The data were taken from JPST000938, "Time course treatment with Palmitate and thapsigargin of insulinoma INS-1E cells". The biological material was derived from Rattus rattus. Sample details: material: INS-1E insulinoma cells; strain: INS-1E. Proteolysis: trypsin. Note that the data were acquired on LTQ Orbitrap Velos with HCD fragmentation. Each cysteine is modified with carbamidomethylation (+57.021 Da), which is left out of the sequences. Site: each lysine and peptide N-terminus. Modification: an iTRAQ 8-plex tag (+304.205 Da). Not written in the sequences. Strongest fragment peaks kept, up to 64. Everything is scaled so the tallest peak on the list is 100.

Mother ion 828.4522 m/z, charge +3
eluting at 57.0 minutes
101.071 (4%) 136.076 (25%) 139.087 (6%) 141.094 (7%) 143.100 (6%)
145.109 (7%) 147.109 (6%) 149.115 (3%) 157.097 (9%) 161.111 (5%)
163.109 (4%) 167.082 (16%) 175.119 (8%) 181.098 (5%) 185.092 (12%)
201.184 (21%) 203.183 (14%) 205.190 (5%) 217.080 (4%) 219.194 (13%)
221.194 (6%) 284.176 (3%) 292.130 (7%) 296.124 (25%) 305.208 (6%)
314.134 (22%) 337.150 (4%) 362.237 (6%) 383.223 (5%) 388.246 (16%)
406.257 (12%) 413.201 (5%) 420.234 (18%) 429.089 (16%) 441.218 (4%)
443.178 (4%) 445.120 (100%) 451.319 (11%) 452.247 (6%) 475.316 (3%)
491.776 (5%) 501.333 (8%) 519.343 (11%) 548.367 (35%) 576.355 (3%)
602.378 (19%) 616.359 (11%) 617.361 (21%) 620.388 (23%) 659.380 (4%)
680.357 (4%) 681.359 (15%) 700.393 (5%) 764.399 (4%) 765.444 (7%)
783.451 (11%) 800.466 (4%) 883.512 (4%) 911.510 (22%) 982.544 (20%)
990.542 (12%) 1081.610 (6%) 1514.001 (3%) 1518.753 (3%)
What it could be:
1. TITYQAVPSEVPSEEPK: 99%
Formula: C97[13C]14H179N25[15N]2O36 | Calculated mass: 2482.3416 Da | Backbone bonds with an ion: 10 of 16 | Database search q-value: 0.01 | Order not shown by the fragments: P8-V11, P12-E15
Peak identities: y_2 = 548.367 | int(PSE-H2O) = 296.124 | imm Y = 136.076 | b_3 = 620.388 | int(PSE) = 314.134 | b_5 = 911.510 | b_6 = 982.544 | b_3-H2O = 602.378 | b_1 = 406.257 | y_6 = 990.542 | y_1 = 451.319 | b_2 = 519.343 | b_4 = 783.451 | b_2-H2O = 501.333 | b_4-H2O = 765.444 | b_7 = 1081.610 | cleaved tag = 305.208 | int(VPSE) = 413.201 | int(PSEE) = 443.178 | imm Q = 101.071 | a_5 = 883.512